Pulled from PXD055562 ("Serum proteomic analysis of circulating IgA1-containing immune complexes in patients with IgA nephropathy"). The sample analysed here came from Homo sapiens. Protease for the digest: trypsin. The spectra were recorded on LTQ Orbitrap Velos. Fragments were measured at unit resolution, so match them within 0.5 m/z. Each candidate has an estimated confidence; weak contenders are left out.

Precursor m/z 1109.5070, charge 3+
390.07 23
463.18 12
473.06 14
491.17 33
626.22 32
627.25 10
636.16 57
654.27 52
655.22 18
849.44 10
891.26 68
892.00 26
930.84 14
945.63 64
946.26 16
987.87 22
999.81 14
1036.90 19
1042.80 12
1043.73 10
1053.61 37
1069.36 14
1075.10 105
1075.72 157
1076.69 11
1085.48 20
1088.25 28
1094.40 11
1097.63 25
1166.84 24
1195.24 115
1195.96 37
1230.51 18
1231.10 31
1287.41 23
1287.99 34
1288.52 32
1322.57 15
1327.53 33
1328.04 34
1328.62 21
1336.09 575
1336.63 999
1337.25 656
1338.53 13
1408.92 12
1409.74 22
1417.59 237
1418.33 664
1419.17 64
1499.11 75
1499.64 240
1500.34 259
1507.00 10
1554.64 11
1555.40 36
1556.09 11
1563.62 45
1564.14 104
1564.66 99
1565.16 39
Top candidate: TPEYYPNAGLIMNYCRNPDAVAAPYCYTR - fairly high
Modifications: none
Formula: C148H216N38O44S3
Theoretical neutral mass: 3325.4995 Da
Precursor mass error: -0.1 ppm
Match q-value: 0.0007
Protein: Apolipoprotein(a) (LPA, P08519)
Measured neutral mass: 3325.499 Da
Ion assignments:
b4: 491.17
a5: 626.22
b5-18: 636.16
b5: 654.27
b5+i: 655.22
y24(3+): 892.00
y10-17: 1097.63
y21(2+): 1195.96
y23(2+): 1288.52
y24(2+): 1336.63
y25-18(2+): 1409.74
y25(2+): 1418.33
y26(2+): 1500.34
y27(2+): 1564.66